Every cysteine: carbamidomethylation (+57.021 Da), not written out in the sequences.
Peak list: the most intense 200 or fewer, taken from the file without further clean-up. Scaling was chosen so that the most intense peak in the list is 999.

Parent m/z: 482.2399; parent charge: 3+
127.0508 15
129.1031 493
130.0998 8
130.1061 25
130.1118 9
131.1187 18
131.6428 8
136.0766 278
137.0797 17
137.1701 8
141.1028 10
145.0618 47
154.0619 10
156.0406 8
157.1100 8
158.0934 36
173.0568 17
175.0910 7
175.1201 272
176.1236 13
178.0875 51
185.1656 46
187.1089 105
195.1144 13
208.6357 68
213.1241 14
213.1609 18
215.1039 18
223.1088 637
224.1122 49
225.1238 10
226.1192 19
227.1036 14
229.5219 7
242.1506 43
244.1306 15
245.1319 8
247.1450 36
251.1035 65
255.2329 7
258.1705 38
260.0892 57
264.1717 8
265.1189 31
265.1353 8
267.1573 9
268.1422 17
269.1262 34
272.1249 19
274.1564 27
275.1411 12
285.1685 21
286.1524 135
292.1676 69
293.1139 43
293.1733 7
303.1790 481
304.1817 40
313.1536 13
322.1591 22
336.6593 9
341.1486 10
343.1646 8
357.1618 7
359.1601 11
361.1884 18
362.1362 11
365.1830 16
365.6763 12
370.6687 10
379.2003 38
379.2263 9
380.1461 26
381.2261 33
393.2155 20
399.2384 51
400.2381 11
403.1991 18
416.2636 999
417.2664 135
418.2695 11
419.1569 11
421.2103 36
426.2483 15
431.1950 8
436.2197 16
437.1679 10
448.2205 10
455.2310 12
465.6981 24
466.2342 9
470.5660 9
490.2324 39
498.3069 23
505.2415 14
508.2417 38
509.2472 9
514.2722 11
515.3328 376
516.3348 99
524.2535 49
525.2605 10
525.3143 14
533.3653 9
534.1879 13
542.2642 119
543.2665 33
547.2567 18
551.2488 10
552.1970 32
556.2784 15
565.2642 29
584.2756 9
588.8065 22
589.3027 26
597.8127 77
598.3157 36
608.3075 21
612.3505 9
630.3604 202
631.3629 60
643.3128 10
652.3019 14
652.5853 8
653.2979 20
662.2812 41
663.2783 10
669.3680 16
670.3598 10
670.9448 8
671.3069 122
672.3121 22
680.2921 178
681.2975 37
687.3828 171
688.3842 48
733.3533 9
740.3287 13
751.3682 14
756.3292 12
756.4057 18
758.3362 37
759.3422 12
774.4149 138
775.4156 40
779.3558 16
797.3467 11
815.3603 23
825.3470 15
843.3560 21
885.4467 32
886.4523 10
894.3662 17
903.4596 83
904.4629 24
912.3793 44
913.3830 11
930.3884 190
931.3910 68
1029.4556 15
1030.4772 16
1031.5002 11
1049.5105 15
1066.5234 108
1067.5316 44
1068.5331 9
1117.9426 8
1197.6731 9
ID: SYKYESGDVLQR
Confidence: very high
Formula: C63H97N17O22
Precursor error: -1.1 ppm
Bond coverage: 10 of 11
From protein: Single-stranded DNA-binding protein, mitochondrial (LOC113508427, A0A7E5X262)
Cleavage: one end was not made by the enzyme
Stretches of unproven order: S1-Y2
Peaks accounted for: int(SG-H2O) (127.0508), immonium Y (136.0766), immonium Y M+1 (137.0797), int(SG) (145.0618), y1-H2O (157.1100), y1-NH3 (158.0934), int(GD) (173.0568), y1 (175.1201), y1 M+1 (176.1236), int(VL-CO) (185.1656), int(DV-CO) (187.1089), y3^2 (208.6357), int(VL) (213.1609), int(DV) (215.1039), a2 (223.1088), a2 M+1 (224.1122), int(LQ) (242.1506), b2 (251.1035), y4^2 (258.1705), int(SGD) (260.0892), int(YK-CO) (264.1717), int(YE-CO) (265.1189), int(GDV) (272.1249), y2-H2O (285.1685), y2-NH3 (286.1524), int(YK) (292.1676), int(YE) (293.1139), int(YK) M+1 (293.1733), y2 (303.1790), y2 M+1 (304.1817), int(SGDV) (359.1601), b3-H2O (361.1884), int(YES-H2O) (362.1362), b6-H2O^2 (370.6687), b3 (379.2003), int(YES) (380.1461), y3-NH3 (399.2384), y3-NH3 M+1 (400.2381), int(KYE-H2O) (403.1991), y3 (416.2636), y3 M+1 (417.2664), y3 M+2 (418.2695), int(KYE) (421.2103), int(YESG) (437.1679), int(YKY) (455.2310), b8^2 (465.6981), y4-NH3 (498.3069), int(KYES) (508.2417), int(KYES) M+1 (509.2472), a4 (514.2722), y4 (515.3328), y4 M+1 (516.3348), b4-H2O (524.2535), b4-H2O M+1 (525.2605), b4 (542.2642), b4 M+1 (543.2665), int(YKYE) (584.2756), y10-H2O^2 (588.8065), y10-NH3^2 (589.3027), y10^2 (597.8127), y10^2 M+1 (598.3157), y5-H2O (612.3505), y5 (630.3604), y5 M+1 (631.3629), a5 (643.3128), b5-H2O (653.2979), y6-H2O (669.3680), y6-NH3 (670.3598), b5 (671.3069), b5 M+1 (672.3121), y6 (687.3828), y6 M+1 (688.3842), b6-H2O (740.3287), y7-H2O (756.4057), b6 (758.3362), b6 M+1 (759.3422), y7 (774.4149), y7 M+1 (775.4156), b7-H2O (797.3467), b7 (815.3603), y8-H2O (885.4467), y8-H2O M+1 (886.4523), y8 (903.4596), y8 M+1 (904.4629), b8-H2O (912.3793), b8-H2O M+1 (913.3830), b8 (930.3884), b8 M+1 (931.3910), b9 (1029.4556), y9 (1066.5234), y9 M+1 (1067.5316), y9 M+2 (1068.5331)

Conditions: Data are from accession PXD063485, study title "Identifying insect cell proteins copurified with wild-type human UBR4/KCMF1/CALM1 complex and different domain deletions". Source species: Trichoplusia ni. Conditions of this sample: strain: High Five cells; material: purified recombinant human UBR4/KCMF1/CALM1 complex with copurified insect proteins; extract: HisTrap affinity and size-exclusion purification. Enzymatic digestion was performed using trypsin. Instrument = Orbitrap Exploris 480; fragmentation = HCD.